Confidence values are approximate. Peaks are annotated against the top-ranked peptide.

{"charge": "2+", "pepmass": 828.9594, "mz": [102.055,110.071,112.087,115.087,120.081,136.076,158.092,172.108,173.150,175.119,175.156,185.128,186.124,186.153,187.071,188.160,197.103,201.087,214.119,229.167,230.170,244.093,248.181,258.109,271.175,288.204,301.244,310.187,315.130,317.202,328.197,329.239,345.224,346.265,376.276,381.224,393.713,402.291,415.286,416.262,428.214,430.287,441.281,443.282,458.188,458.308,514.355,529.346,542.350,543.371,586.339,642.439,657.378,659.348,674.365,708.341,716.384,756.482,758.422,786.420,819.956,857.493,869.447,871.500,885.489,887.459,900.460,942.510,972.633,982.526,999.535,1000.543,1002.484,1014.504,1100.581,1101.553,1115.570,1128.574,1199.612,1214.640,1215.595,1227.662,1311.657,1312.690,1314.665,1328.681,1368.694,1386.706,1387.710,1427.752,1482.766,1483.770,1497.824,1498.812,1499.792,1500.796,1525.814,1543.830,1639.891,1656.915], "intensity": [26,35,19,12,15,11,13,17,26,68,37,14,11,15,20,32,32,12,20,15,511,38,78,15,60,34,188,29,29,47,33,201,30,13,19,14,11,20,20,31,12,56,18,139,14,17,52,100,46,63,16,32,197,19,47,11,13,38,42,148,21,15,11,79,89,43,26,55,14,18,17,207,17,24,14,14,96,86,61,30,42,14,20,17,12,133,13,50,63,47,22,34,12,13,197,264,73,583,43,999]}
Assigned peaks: imm. E (102.055) | imm. R-17 (112.087) | int. VGG (214.119) | whole tag (230.170) | int. GGE (244.093) | int. GEA (258.109) | y2-17 (271.175) | y2 (288.204) | a1 (301.244) | int. GGEA (315.130) | y3-17 (328.197) | b1 (329.239) | y3 (345.224) | a2 (415.286) | y4-17 (441.281) | b2 (443.282) | int. NVDE (458.188) | y4 (458.308) | a3 (514.355) | y5 (529.346) | b3 (542.350) | b4 (657.378) | a5 (758.422) | b5 (786.420) | precursor-18^2+ (819.956) | a6 (857.493) | y9 (871.500) | b6 (885.489) | b7 (942.510) | y10-18 (982.526) | b8 (999.535) | y10 (1000.543) | a9 (1100.581) | y11 (1115.570) | b9 (1128.574) | b10 (1199.612) | y12 (1214.640) | y13-17 (1311.657) | b11 (1312.690) | y13 (1328.681) | a13 (1497.824) | b13 (1525.814) | precursor (1656.915)
Proposed peptides:
  (tmt)-VNVDEVGGEALGRL: secure, 99%
Monoisotopic mass: 1655.9045 Da | Precursor error: -0.2 ppm | Bonds covered: 13 of 13 | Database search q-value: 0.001 | Species: Homo sapiens | Neutral mass: 1655.904 Da | Residues the ladder does not order: none

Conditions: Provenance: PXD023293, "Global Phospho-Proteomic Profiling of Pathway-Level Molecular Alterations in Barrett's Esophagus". Sample from Homo sapiens. Recorded for this sample: material: esophageal biopsy; multiplexed: Barrett's esophagus, paired adjacent normal and non-Barrett's control biopsies. The protease used was trypsin. The measurements were made on Q Exactive HF-X. Peaks come from MaxQuant's processed lists, in which most multiply charged fragments are given as 1+.